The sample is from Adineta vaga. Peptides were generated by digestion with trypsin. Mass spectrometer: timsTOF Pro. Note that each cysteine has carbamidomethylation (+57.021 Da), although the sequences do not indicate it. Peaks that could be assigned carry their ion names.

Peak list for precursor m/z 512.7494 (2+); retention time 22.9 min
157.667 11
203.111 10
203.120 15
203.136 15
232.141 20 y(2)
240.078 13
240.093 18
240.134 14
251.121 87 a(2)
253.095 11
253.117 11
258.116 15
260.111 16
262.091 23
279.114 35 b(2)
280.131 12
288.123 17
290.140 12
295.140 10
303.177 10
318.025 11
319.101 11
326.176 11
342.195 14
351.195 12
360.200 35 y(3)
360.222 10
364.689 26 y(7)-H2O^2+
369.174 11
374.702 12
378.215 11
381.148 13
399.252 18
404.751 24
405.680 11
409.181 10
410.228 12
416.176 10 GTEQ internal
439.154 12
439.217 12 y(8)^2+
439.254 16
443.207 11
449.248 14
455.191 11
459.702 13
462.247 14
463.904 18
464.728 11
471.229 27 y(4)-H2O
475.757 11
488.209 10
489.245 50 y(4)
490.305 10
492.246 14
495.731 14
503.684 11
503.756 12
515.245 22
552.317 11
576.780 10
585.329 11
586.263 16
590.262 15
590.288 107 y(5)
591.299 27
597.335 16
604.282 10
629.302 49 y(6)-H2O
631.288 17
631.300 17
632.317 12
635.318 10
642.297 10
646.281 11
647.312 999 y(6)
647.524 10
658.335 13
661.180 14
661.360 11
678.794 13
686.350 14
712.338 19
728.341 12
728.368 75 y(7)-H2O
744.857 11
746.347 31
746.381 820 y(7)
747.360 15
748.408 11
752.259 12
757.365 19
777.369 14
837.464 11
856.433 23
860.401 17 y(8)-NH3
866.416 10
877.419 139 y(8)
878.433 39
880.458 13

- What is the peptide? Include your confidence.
  FMVGTEQGR [confident, 99%]

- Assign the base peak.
  m/z 647.312 is assigned as y(6), that is, the last 6 residues (GTEQGR), charge 1+.